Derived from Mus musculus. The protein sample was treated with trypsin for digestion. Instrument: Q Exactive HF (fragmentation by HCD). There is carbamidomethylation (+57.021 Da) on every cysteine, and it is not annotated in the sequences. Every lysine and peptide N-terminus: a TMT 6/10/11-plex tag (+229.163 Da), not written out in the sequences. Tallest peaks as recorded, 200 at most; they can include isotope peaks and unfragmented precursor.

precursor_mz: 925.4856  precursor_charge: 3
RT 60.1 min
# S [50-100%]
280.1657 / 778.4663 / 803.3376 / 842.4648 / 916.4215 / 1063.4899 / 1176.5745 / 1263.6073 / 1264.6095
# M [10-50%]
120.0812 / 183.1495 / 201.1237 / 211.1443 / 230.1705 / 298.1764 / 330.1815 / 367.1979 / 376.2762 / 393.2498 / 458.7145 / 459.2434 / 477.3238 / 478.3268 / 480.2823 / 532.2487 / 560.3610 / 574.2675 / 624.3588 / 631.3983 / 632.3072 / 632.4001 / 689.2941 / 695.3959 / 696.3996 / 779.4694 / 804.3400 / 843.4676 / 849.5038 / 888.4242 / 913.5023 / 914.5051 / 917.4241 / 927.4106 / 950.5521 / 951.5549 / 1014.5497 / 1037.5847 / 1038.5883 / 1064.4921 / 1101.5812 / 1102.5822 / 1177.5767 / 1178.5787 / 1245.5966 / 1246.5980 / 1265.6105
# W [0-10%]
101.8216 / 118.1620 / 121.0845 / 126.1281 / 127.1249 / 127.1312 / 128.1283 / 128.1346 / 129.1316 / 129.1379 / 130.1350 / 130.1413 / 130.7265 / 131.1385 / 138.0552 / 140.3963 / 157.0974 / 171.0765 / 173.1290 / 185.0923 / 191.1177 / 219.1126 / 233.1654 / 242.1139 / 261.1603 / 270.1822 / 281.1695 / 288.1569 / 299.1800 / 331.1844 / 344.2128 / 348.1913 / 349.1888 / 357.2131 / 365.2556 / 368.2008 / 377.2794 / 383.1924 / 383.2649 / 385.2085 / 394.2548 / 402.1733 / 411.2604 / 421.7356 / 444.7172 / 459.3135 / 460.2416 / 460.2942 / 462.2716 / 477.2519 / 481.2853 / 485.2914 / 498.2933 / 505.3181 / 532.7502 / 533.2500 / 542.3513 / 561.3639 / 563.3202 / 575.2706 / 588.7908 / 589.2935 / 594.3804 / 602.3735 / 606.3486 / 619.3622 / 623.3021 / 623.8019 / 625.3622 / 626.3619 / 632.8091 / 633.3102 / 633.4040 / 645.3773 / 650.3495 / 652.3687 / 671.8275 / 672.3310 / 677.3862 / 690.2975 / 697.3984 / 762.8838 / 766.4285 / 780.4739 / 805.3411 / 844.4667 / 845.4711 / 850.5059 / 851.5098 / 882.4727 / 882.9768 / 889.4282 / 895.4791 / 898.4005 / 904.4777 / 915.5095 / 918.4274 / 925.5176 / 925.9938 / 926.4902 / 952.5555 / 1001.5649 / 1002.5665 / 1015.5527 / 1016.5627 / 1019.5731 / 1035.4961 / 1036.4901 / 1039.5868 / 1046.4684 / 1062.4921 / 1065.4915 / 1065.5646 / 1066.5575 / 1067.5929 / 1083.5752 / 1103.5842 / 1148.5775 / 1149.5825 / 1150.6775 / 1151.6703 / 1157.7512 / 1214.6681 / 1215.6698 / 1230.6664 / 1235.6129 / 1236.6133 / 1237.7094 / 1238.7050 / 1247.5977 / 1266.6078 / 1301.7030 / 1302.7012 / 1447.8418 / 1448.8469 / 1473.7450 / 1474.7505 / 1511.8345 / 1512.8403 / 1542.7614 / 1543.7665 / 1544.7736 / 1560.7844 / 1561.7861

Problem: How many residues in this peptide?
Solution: Residues: 21.

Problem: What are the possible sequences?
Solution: NN(deam)N(deam)DNIFLSPLSISTAFAM(ox)TK [90%]; else N(deam)NN(deam)DNIFLSPLSISTAFAM(ox)TK [10%]
Same sequence; the site is what is uncertain.

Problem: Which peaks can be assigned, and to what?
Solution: 376.2762 [y1], 477.3238 [y2], 624.3588 [y3], 695.3959 [y4], 842.4648 [y5], 421.7356 [y5++], 913.5023 [y6], 1014.5497 [y7], 1101.5812 [y8], 1214.6681 [y9], 1301.7030 [y10], 1511.8345 [y12], 344.2128 [b1], 459.2434 [b2], 574.2675 [b3], 689.2941 [b4], 803.3376 [b5], 916.4215 [b6], 1063.4899 [b7], 1176.5745 [b8], 1263.6073 [b9], 1473.7450 [b11], 1560.7844 [b12], 459.3135 [y2-H2O], 460.2942 [y2-NH3], 560.3610 [y3-CH4SO], 606.3486 [y3-H2O], 631.3983 [y4-CH4SO], 677.3862 [y4-H2O], 778.4663 [y5-CH4SO], 849.5038 [y6-CH4SO], 950.5521 [y7-CH4SO], 1037.5847 [y8-CH4SO], 1083.5752 [y8-H2O], 1447.8418 [y12-CH4SO], 1046.4684 [b7-NH3], 1245.5966 [b9-H2O], 1542.7614 [b12-H2O], 888.4242 [a6], 1035.4961 [a7], 1148.5775 [a8], 1235.6129 [a9], 157.0974 [int. SP-CO], 173.1290 [int. LS-CO], 183.1495 [int. PL-CO], 185.0923 [int. SP], 191.1177 [int. AF-CO], 201.1237 [int. LS], 211.1443 [int. PL], 219.1126 [int. AF], 233.1654 [int. IF-CO], 261.1603 [int. IF], 280.1657 [int. LSP-H2O], 288.1569 [int. SIS], 298.1764 [int. LSP], 330.1815 [int. FLS-H2O], 348.1913 [int. FLS], 385.2085 [int. SPLS], 411.2604 [int. LSPL], 498.2933 [int. PLSIS], 120.0812 [immonium F], 230.1705 [whole tag], 126.1281 [tag reporter], 127.1249 [tag reporter], 127.1312 [tag reporter], 128.1283 [tag reporter], 128.1346 [tag reporter], 129.1316 [tag reporter], 129.1379 [tag reporter], 130.1350 [tag reporter], 130.1413 [tag reporter], 131.1385 [tag reporter], 121.0845 [immonium F isotope], 281.1695 [int. LSP-H2O isotope], 299.1800 [int. LSP isotope], 331.1844 [int. FLS-H2O isotope], 377.2794 [y1 isotope], 478.3268 [y2 isotope], 561.3639 [y3-CH4SO isotope], 575.2706 [b3 isotope], 625.3622 [y3 isotope], 626.3619 [y3 2nd isotope], 632.4001 [y4-CH4SO isotope], 633.4040 [y4-CH4SO 2nd isotope], 690.2975 [b4 isotope], 696.3996 [y4 isotope], 697.3984 [y4 2nd isotope], 779.4694 [y5-CH4SO isotope], 780.4739 [y5-CH4SO 2nd isotope], 804.3400 [b5 isotope], 805.3411 [b5 2nd isotope], 843.4676 [y5 isotope], 844.4667 [y5 2nd isotope], 845.4711 [y5 3rd isotope], 850.5059 [y6-CH4SO isotope], 851.5098 [y6-CH4SO 2nd isotope], 889.4282 [a6 isotope], 914.5051 [y6 isotope], 915.5095 [y6 2nd isotope], 917.4241 [b6 isotope], 918.4274 [b6 2nd isotope], 951.5549 [y7-CH4SO isotope], 952.5555 [y7-CH4SO 2nd isotope], 1015.5527 [y7 isotope], 1016.5627 [y7 2nd isotope], 1038.5883 [y8-CH4SO isotope], 1039.5868 [y8-CH4SO 2nd isotope], 1064.4921 [b7 isotope], 1065.4915 [b7 2nd isotope], 1102.5822 [y8 isotope], 1103.5842 [y8 2nd isotope], 1149.5825 [a8 isotope], 1177.5767 [b8 isotope], 1178.5787 [b8 2nd isotope], 1215.6698 [y9 isotope], 1236.6133 [a9 isotope], 1246.5980 [b9-H2O isotope], 1247.5977 [b9-H2O 2nd isotope], 1264.6095 [b9 isotope], 1265.6105 [b9 2nd isotope], 1266.6078 [b9 3rd isotope], 1302.7012 [y10 isotope], 1448.8469 [y12-CH4SO isotope], 1474.7505 [b11 isotope], 1512.8403 [y12 isotope], 1543.7665 [b12-H2O isotope], 1544.7736 [b12-H2O 2nd isotope], 1561.7861 [b12 isotope]

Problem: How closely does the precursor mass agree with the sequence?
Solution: By calculation the m/z is 925.4823, which means an error of +3.6 ppm.

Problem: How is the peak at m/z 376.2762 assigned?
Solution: The ion observed at m/z 376.2762 is y1. It represents the last residue (K), charge 1+.

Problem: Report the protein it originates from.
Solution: Antithrombin-III (SERPINC1, P41361, Bos taurus), residues 104 to 124.